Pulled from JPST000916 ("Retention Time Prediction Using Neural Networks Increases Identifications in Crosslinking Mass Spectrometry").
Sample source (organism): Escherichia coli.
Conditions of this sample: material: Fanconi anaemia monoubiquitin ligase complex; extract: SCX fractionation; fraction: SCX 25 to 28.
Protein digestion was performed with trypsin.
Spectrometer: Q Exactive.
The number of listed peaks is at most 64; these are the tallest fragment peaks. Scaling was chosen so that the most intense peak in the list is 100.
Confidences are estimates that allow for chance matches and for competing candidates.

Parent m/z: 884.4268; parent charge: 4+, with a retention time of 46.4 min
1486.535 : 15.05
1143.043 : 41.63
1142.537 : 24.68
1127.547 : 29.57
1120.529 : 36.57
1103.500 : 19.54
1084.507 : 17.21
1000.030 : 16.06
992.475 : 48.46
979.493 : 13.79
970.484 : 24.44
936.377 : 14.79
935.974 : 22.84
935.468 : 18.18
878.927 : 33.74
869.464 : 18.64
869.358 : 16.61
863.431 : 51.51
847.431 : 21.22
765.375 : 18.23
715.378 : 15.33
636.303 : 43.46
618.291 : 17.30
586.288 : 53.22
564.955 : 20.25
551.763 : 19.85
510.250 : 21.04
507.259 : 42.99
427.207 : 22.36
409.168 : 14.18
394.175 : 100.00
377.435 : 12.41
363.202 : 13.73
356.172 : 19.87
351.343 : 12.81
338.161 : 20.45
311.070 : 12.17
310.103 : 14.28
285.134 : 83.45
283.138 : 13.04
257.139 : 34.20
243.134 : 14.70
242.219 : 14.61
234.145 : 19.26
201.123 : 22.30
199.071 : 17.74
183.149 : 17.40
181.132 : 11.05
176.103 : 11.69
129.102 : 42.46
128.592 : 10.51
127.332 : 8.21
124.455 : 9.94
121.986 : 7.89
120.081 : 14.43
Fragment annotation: 120.08 is Imm-F, 129.10 is y1-H2O, 201.12 is LS internal, 234.15 is y2, 243.13 is IE internal, 257.14 is a2, 285.13 is b2, 338.16 is b3-H2O, 356.17 is b3, 394.18 is y3, 427.21 is b4, 507.26 is y4, 510.25 is b14+++, 551.76 is y9-H2O++, 586.29 is b16+++, 618.29 is y5-H2O, 636.30 is y5, 863.43 is y7, 878.93 is b16++, 935.47 is b17++, 935.97 is b17++ 13C, 992.48 is y8, 1103.50 is y9-NH3, 1120.53 is y9, 1142.54 is b21-H2O++, 1143.04 is b21-H2O++ 13C
Proposed peptide: HFAATGKPLFSSHM[Oxidation]IDLSEESLQENIEIC[Carbamidomethyl]SK (fairly high)
Elemental formula: C153H240N40O52S2 | Error: -0.7 ppm | Explained intensity: 67% | Bonds covered: 13 of 30 | Protein match: Fructose-bisphosphate aldolase class 2 (fbaA, P0AB72) | Position in protein: 130-160 | Taxon: Escherichia coli